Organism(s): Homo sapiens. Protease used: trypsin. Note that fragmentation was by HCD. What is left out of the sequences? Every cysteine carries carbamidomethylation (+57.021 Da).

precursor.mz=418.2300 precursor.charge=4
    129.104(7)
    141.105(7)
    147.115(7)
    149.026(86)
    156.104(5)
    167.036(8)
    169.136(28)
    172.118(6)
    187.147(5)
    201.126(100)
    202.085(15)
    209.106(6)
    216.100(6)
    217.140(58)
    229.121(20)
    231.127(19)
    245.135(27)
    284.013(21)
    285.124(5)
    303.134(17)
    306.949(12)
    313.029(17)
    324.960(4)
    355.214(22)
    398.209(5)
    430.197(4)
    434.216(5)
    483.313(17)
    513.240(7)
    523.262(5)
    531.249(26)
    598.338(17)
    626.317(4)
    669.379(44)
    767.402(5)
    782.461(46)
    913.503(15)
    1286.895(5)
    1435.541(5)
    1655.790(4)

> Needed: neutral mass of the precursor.
1668.891 Da = 4 × (m/z − 1.00728).

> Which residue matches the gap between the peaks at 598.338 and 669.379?
The match is alanine (A): gap 71.041, residue mass 71.037.

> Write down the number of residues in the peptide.
Peptide length = 15 residues.

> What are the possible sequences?
- DISNTLIMLADKHAK [fairly high]

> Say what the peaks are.
129.104 (y1-H2O) | 147.115 (y1) | 201.126 (a2) | 202.085 (internal SN) | 209.106 (internal HA) | 216.100 (internal NT) | 217.140 (internal IM-CO) | 229.121 (b2) | 245.135 (internal IM) | 285.124 (internal SNT-H2O) | 303.134 (internal SNT) | 355.214 (y3) | 430.197 (b4) | 483.313 (y4) | 513.240 (b5-H2O) | 531.249 (b5) | 598.338 (y5) | 626.317 (b6-H2O) | 669.379 (y6) | 782.461 (y7) | 913.503 (y8)

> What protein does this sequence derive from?
Metastasis-associated protein MTA3 (MTA3, Q9BTC8), residues 50 to 64.

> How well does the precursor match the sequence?
By calculation the m/z is 418.2290, which means an error of +2.4 ppm.